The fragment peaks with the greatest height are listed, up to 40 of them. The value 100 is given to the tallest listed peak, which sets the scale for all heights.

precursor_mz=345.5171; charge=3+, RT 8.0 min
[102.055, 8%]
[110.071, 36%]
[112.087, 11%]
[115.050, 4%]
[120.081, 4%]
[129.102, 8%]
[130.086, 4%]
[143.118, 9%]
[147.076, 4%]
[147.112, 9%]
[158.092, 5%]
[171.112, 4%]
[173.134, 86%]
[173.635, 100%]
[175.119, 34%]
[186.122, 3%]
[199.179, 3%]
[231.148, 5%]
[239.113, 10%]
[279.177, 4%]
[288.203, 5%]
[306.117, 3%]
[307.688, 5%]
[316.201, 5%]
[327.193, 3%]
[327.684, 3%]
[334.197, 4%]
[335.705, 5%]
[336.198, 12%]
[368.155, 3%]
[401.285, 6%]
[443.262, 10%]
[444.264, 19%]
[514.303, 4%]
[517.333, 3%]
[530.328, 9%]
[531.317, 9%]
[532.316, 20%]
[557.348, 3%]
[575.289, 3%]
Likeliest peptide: HTEHELLR
Match probability: 99%
Runners-up: nothing close
Mods: none | Formula: C44H71N15O14 | Bond coverage: 6 of 7 | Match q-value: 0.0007 | Observed mass: 1033.529 Da | Peptide ends: one end was not made by the enzyme | Order not fixed by the main ion series: H1-T2
What each peak is:
Imm-E 102.055
Imm-H 110.071
Imm-R-17 112.087
y1-17 158.092
y1 175.119
b2 239.113
y2 288.203
y5^2 334.197
b3 368.155
y3 401.285
y4 530.328

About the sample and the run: The biological source of the sample is Arabidopsis thaliana. Sample conditions: material: anthers; time: flower stage 12-15; genotype: QQS overexpression (35S:QQS-Flag); extract: anti-FLAG immunoprecipitation. The proteins underwent trypsin digestion. For these measurements the instrument was LTQ and fragmentation was done by HCD.